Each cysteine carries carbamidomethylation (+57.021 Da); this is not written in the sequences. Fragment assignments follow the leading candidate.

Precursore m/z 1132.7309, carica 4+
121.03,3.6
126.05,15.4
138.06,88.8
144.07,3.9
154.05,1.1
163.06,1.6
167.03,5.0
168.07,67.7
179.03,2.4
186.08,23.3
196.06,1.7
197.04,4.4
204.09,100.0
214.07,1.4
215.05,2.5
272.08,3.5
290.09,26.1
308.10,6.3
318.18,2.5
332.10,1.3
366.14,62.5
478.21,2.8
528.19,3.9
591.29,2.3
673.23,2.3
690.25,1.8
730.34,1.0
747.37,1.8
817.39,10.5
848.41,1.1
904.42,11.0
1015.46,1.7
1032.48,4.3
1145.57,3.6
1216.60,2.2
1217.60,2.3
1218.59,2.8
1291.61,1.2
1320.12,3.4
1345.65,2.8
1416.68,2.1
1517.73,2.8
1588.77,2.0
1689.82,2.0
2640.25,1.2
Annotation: 138.06 is oxonium HexNAc fragment, 144.07 is oxonium HexNAc fragment, 168.07 is oxonium HexNAc-2H2O, 186.08 is oxonium HexNAc-H2O, 204.09 is oxonium HexNAc, 290.09 is oxonium NeuGc-H2O, 308.10 is oxonium NeuGc, 318.18 is y3, 366.14 is oxonium HexHexNAc, 478.21 is y4, 528.19 is oxonium Hex2HexNAc, 591.29 is y5, 730.34 is b7-NH3, 747.37 is b7, 817.39 is y7, 848.41 is b8, 904.42 is y8, 1015.46 is y9-NH3, 1032.48 is y9, 1145.57 is y10, 1216.60 is y11, 1217.60 is y11 M+1, 1218.59 is Y0++, 1291.61 is b13, 1320.12 is Y1++, 1345.65 is y12, 1416.68 is y13, 1517.73 is y14, 1588.77 is y15, 1689.82 is y16
Call: SLGEVN[Glycan:HexNAc4Hex6NeuGc1]FTATAEALQSPELCGNK [0.90]
Modified residues: an N-glycan of composition HexNAc4Hex6NeuGc1 on N6; Molecular formula: C182H295N33O97S; Error: +1.3 ppm; Bond coverage: 13 of 22; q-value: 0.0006; Protein: Pregnancy zone protein (Pzp, Q61838); Species: Mus musculus; Order taken from the database: S1-F7, P17-E18, G21-K23

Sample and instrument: Sample species: Mus musculus. Experimental condition: material: blood plasma. Peptides were produced with trypsin as the protease. How were the ions fragmented? By HCD.